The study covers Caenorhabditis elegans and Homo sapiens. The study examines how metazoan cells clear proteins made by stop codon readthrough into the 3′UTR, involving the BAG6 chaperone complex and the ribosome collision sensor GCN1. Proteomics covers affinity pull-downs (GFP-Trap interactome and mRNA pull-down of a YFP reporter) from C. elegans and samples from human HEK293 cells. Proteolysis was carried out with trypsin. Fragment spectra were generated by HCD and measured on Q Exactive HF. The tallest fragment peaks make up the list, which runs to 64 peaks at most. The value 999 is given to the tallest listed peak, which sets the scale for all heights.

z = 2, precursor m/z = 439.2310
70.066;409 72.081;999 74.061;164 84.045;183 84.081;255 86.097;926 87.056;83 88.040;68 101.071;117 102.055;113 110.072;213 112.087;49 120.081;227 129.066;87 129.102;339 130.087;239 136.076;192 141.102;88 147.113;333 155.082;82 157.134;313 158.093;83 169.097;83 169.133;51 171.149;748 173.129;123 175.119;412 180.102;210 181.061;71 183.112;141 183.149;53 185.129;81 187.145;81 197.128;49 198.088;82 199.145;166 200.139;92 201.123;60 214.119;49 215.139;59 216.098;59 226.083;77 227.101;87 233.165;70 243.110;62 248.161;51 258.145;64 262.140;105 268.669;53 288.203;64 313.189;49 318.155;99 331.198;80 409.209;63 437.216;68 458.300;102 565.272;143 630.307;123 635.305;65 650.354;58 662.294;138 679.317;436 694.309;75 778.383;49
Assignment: VVNGAFDR - 0.99
Modifications: none | Chemical formula: C38H60N12O12 | Calculated mass: 876.4454 Da | Mass error: +2.4 ppm | Share of listed intensity explained: 36% | Backbone bonds with an ion: 5 of 7 | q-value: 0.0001 | Source protein: 26S proteasome non-ATPase regulatory subunit 1 (rpn-2, Q18115) | Position in protein: 204-211 | Species: Caenorhabditis elegans | Neutral mass: 876.447 Da
Peaks accounted for: 175.119: y1, 437.216: y3, 565.272: y5, 679.317: y6, 778.383: y7, 199.145: b2, 313.189: b3, 158.093: y1-NH3, 662.294: y6-NH3, 171.149: a2, 243.110: internal-NGA, 72.081: imm. V, 87.056: imm. N, 88.040: imm. D, 112.087: imm. R-NH3, 120.081: imm. F